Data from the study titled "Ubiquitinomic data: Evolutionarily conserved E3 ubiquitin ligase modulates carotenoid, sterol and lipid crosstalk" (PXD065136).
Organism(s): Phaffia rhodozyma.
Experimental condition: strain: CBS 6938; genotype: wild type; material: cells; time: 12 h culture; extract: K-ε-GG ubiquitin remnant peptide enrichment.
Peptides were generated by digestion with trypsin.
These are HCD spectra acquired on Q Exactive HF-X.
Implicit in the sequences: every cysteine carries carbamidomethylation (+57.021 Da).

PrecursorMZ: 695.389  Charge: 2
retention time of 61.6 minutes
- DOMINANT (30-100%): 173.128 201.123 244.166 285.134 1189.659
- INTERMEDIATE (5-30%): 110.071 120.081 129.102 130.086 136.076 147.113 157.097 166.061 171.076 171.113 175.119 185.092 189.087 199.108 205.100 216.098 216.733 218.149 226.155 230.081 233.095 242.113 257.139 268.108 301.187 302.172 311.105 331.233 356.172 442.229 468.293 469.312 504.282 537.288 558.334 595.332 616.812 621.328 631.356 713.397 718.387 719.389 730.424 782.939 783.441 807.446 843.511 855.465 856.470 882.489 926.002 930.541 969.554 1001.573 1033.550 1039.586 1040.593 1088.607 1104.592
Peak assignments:
mz,ion
147.113,y(1)+ +K
218.149,y(2)+ +A
331.233,y(3)+ +L
468.293,y(4)+ +H
631.356,y(5)+ +Y
730.424,y(6)+ +V
843.511,y(7)+ +I
930.541,y(8)+ +S
1001.573,y(9)+ +A
1088.607,y(10)+ +S
1189.659,y(11)+ +T
595.332,y(11)++
201.123,b(2)+ +TV
302.172,b(3)+ +T
129.102,y(1)-H2O+
130.086,y(1)-NH3+
713.397,y(6)-NH3+
442.229,b(5)-H2O+
173.128,a(2)+
171.076,int(TS-H2O)
189.087,int(TS)
110.071,immonium H
136.076,immonium Y
Top hit: TVTSASIVYHLAK
Reliability: 99%
Mods: none
Cleavages seen: 11 of 12
Protein's organism: Phaffia rhodozyma
Measured neutral mass: 1388.763 Da
Order taken from the database: T1-V2